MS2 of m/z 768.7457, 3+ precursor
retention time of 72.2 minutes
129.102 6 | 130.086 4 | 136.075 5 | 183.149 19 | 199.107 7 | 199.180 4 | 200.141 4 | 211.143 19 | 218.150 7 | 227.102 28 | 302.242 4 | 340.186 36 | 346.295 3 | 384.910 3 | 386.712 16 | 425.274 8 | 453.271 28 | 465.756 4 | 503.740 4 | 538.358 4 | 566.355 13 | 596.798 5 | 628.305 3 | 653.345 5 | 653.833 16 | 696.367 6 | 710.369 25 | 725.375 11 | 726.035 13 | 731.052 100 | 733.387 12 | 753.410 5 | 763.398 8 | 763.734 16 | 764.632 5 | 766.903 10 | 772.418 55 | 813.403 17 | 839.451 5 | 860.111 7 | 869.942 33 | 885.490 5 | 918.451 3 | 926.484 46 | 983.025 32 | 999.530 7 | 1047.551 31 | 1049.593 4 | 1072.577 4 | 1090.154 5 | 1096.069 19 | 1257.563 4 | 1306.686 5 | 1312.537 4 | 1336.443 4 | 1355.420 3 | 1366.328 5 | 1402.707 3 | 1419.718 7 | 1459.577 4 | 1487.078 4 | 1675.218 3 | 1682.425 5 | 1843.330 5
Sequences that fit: no reliable match

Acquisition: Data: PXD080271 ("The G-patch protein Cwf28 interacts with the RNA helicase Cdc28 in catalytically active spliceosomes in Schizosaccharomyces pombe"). The sample was prepared from Schizosaccharomyces pombe. Recorded for this sample: strain: h- cwf28-TAP::KanMX4; genotype: Cwf28 C-terminally TAP-tagged; material: tandem affinity purification eluate from cells; treatment: bait: Cwf28-TAP; medium: YE + 5S, 32 °C; extract: tandem affinity purification, tryptic digest. Digestion protease: trypsin. MS instrument: LTQ Orbitrap Elite | fragmentation: HCD.